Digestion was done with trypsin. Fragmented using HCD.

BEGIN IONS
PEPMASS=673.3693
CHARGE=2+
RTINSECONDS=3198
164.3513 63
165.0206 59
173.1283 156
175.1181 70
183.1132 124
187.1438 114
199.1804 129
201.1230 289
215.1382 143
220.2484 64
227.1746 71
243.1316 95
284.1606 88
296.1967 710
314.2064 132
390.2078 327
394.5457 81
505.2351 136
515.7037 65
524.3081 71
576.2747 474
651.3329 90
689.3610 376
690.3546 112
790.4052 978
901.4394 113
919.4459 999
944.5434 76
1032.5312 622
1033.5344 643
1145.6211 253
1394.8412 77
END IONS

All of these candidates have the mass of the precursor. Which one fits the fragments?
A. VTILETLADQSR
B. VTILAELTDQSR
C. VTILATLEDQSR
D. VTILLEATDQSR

Choose A, VTILETLADQSR. Matched ions (b and y): 11 for A, 8 for B, 8 for C and 8 for D.

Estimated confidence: confident
Marked peaks:
919.4459  y8+
790.4052  y7+
296.1967  b3-H2O+
1033.5344  y9+ isotope
1032.5312  y9+
576.2747  y5+
689.3610  y6+
390.2078  y3+
201.1230  b2+
1145.6211  y10+
173.1283  a2+
215.1382  int(TI)
505.2351  y4+
314.2064  b3+
199.1804  int(IL-CO)
183.1132  b2-H2O+
187.1438  int(TI-CO)
901.4394  y8-H2O+
243.1316  int(LE)
227.1746  int(IL)
175.1181  y1+